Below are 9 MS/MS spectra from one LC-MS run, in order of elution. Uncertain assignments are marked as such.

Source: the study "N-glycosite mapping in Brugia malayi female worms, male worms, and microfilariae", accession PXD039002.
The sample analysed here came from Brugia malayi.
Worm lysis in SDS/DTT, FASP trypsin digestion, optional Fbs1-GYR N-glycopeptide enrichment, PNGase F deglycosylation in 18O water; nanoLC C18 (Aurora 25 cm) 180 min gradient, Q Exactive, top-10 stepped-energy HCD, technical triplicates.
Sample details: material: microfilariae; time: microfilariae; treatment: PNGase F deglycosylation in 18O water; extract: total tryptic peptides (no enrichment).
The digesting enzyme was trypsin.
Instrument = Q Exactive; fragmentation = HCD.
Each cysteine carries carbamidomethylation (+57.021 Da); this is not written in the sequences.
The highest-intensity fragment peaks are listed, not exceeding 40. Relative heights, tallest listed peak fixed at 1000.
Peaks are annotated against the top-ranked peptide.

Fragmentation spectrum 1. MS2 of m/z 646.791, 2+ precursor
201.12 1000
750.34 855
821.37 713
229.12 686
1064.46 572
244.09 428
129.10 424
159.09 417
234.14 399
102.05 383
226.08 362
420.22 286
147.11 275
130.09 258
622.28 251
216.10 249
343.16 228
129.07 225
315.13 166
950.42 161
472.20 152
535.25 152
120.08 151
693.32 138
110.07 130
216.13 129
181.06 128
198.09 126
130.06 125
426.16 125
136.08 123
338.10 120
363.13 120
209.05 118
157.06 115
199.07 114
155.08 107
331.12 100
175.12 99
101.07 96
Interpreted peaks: {"201.12": "a2", "750.34": "y7", "821.37": "y8", "229.12": "b2", "1064.46": "y10", "244.09": "int EN", "129.10": "y1-18", "159.09": "Imm-W", "234.14": "y2", "102.05": "Imm-E", "226.08": "int EN-18", "420.22": "y3", "147.11": "y1", "130.09": "y1-17", "622.28": "y5", "216.10": "int GAS", "343.16": "b3", "129.07": "int AG", "315.13": "int NEA", "950.42": "y9", "472.20": "b4", "535.25": "y4", "693.32": "y6", "216.13": "y2-18", "198.09": "int GAS-18", "331.12": "int GASD", "101.07": "int AG-28"}
Interpretation: VENEAGASDWSK (99%)
Intensity explained: 85%
Bonds covered: 10 of 11
Source protein: Fibronectin type III domain containing protein (Bm4801, A0A4E9F3V9)

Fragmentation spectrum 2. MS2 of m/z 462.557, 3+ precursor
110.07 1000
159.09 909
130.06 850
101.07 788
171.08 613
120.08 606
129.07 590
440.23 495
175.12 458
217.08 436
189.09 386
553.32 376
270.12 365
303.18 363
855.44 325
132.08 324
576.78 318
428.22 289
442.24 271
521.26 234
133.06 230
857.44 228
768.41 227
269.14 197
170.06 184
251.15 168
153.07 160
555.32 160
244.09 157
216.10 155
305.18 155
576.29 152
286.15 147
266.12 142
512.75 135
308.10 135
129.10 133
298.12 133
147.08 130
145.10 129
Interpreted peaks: {"110.07": "Imm-H", "159.09": "Imm-W", "101.07": "Imm-Q", "440.23": "y3", "175.12": "y1", "217.08": "b2", "189.09": "a2", "553.32": "y4", "303.18": "y2", "855.44": "y7", "576.78": "y9-17^2", "428.22": "y7^2", "521.26": "y8^2", "768.41": "y6", "251.15": "int LH", "244.09": "int DQ", "216.10": "int SQ", "576.29": "y9-18^2", "286.15": "y2-17", "266.12": "int HQ", "512.75": "y8-17^2"}
Interpretation: TDQWSSQLHQR (99%)
Intensity explained: 58%
Bonds covered: 8 of 10
Source protein: Bm12956 (Bm12956, A0A0K0IWE1)

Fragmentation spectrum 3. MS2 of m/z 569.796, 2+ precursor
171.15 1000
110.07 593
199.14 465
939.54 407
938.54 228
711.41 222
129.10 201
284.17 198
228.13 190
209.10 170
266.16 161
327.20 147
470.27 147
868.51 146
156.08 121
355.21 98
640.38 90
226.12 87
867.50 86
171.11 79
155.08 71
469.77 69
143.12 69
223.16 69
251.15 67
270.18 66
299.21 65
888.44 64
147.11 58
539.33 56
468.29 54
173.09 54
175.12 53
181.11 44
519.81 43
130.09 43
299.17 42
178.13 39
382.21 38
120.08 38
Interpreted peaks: {"110.07": "Imm-H", "223.16": "a2", "251.15": "b2", "888.44": "y8", "175.12": "y1"}
Interpretation: HLIGIADEDR (60%)
Apparently also in the isolation window: VVAGVATALAHK (2+), giving y1 147.11, b2 199.14, b3 270.18, y2 284.17, b4 327.20, y3 355.21, y4 468.29, y5 539.33, y6 640.38, y7 711.41, y9 867.50, y10 938.54

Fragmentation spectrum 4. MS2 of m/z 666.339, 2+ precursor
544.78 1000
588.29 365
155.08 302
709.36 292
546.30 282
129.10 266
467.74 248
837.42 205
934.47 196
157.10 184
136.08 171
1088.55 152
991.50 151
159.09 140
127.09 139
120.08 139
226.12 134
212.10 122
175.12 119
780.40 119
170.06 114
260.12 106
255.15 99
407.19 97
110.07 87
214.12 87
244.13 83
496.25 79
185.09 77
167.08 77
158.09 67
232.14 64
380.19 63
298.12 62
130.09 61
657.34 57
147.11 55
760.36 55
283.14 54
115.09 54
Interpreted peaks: {"544.78": "y12^2", "588.29": "y13^2", "155.08": "int PG", "709.36": "y7", "546.30": "y6", "129.10": "a2", "467.74": "y10^2", "837.42": "y9", "934.47": "y10", "157.10": "b2", "136.08": "Imm-Y", "1088.55": "y12", "991.50": "y11", "127.09": "int PG-28", "226.12": "b3-18", "212.10": "int GPG", "175.12": "y1", "780.40": "y8", "244.13": "b3", "496.25": "y11^2", "185.09": "int SP", "167.08": "int SP-18", "158.09": "y1-17", "232.14": "y2", "380.19": "b5-18", "657.34": "p-18^2", "283.14": "int GPGA"}
Interpretation: GVSPGPGAYGGSIGR (99%)
Intensity explained: 81%
Bonds covered: 10 of 14
Source protein: BMA-UNC-112 (bma-unc-112, A0A0K0J7L2)

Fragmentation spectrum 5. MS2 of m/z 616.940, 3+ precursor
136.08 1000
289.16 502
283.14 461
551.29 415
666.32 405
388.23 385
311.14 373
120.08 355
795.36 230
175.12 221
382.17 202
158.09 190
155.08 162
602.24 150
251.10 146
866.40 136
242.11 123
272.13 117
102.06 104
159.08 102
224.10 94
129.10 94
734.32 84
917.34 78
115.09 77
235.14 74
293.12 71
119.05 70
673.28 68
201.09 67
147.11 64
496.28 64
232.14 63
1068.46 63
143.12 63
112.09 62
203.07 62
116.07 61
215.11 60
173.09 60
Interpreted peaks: {"136.08": "Imm-Y", "289.16": "y3", "283.14": "a2", "551.29": "y5", "666.32": "y6", "388.23": "y4", "311.14": "b2", "120.08": "Imm-F", "795.36": "y7", "175.12": "y1", "382.17": "b3", "158.09": "y1-17", "155.08": "int PG", "866.40": "y8", "242.11": "int PGS", "272.13": "y3-17", "102.06": "Imm-E", "159.08": "int SA", "224.10": "int PGS-18", "734.32": "y15^2", "293.12": "b2-18", "201.09": "int AE", "232.14": "y2", "1068.46": "y10", "112.09": "Imm-R-17", "203.07": "int SD", "215.11": "y2-17", "173.09": "int AE-28"}
Interpretation: YFAPGSSASDAEDYVGGR (99%)
Intensity explained: 86%
Bonds covered: 11 of 17
Source protein: Protein disulfide-isomerase A6 homolog (bma-pdi-6, A0A0H5S7C9)

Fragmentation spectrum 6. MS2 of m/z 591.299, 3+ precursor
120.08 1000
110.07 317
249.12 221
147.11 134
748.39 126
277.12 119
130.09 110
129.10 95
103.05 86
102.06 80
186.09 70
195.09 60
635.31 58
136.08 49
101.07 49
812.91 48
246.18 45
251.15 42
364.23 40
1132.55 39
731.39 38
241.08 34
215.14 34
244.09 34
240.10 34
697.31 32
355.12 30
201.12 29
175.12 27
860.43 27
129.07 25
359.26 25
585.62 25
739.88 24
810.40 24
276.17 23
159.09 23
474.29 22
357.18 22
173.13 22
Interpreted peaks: {"120.08": "Imm-F", "110.07": "Imm-H", "249.12": "a2", "147.11": "y1", "748.39": "y13^2", "277.12": "b2", "130.09": "y1-17", "129.10": "y1-18", "102.06": "Imm-E", "195.09": "int HG", "635.31": "y11^2", "101.07": "Imm-Q", "812.91": "y14^2", "246.18": "y2", "251.15": "int LH", "364.23": "int LLH", "1132.55": "y10", "731.39": "y6", "244.09": "int QD", "860.43": "y7", "359.26": "y3", "585.62": "p-17^3", "739.88": "y13-17^2", "474.29": "y4", "357.18": "int QDL"}
Interpretation: FELLHGSQEEQDLVK (99%)
Intensity explained: 84%
Bonds covered: 10 of 14
Source protein: Pre-mRNA-processing factor 6 (Bma-prp-6, A0A1P6BLA7)

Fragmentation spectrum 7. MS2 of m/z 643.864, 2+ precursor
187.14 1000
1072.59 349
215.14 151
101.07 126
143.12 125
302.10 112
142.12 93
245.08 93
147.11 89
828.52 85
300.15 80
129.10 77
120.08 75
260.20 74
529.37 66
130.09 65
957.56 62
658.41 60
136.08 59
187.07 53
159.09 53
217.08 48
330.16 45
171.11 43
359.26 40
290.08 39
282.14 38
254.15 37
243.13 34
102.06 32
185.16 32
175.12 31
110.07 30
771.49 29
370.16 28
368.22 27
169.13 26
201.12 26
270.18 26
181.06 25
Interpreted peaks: {"187.14": "a2", "1072.59": "y10", "215.14": "b2", "143.12": "int GL-28", "302.10": "int DEG", "245.08": "int DE", "147.11": "y1", "828.52": "y8", "300.15": "int EGL", "129.10": "y1-18", "260.20": "y2", "529.37": "y5", "130.09": "y1-17", "957.56": "y9", "658.41": "y6", "187.07": "int EG", "217.08": "int DE-28", "330.16": "b3", "171.11": "int GL", "359.26": "y3", "282.14": "int EGL-18", "243.13": "int LE", "102.06": "Imm-E", "771.49": "y7", "270.18": "int GLV"}
Interpretation: TIDEGLEGLVLK (99%)
Intensity explained: 80%
Bonds covered: 9 of 11
Source protein: DNA ligase 3 (Bm4868, A0A0H5S2N5)

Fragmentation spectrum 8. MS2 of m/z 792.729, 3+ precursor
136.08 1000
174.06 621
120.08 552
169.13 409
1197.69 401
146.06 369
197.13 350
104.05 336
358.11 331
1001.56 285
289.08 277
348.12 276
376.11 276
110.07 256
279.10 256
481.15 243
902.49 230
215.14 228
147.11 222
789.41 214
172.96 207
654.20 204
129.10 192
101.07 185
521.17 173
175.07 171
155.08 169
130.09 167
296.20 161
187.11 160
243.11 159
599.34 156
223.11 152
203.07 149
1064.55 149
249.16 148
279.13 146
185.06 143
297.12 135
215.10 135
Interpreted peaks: {"136.08": "Imm-Y", "174.06": "b1", "169.13": "int PV-28", "1197.69": "y12", "146.06": "a1", "197.13": "int PV", "104.05": "Imm-M", "358.11": "b3-18", "1001.56": "y10", "289.08": "b2", "348.12": "a3", "376.11": "b3", "279.10": "int YD", "481.15": "int DSYD", "902.49": "y9", "147.11": "y1", "789.41": "y8", "654.20": "b5", "129.10": "y1-18", "101.07": "Imm-Q", "521.17": "b4-18", "175.07": "int DS-28", "130.09": "y1-17", "296.20": "int PVV", "187.11": "int DV-28", "243.11": "int NQ", "599.34": "y12^2", "203.07": "int DS", "185.06": "int DS-18", "215.10": "int DV"}
Interpretation: [Acetyl]-MDSYDVIANQPVVIDNGSGVIK (90%)
Intensity explained: 79%
Bonds covered: 9 of 21
Source protein: BMA-ARP-1 (Bma-arp-1, A0A0J9XUT5)

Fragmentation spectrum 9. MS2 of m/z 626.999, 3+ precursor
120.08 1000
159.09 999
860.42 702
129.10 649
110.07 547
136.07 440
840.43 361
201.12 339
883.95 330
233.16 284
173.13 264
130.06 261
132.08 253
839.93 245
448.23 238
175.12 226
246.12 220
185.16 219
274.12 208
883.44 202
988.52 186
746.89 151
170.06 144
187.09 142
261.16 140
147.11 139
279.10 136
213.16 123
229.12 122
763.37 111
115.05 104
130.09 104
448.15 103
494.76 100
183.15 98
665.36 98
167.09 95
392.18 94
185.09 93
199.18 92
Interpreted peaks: {"159.09": "Imm-W", "860.42": "y7", "136.07": "Imm-Y", "840.43": "y13^2 M+1", "201.12": "b2", "883.95": "y14^2 M+1", "173.13": "a2", "839.93": "y13^2", "448.23": "y3", "175.12": "y1", "246.12": "int SW-28", "274.12": "int SW", "883.44": "y14^2", "988.52": "y8", "746.89": "y12^2", "279.10": "int YD", "229.12": "int DL", "763.37": "y6", "494.76": "y8^2", "665.36": "y11^2", "392.18": "int YDL", "185.09": "int PS"}
Interpretation: ISWYDLIKPSIDLCR (99%)
Intensity explained: 57%
Bonds covered: 9 of 14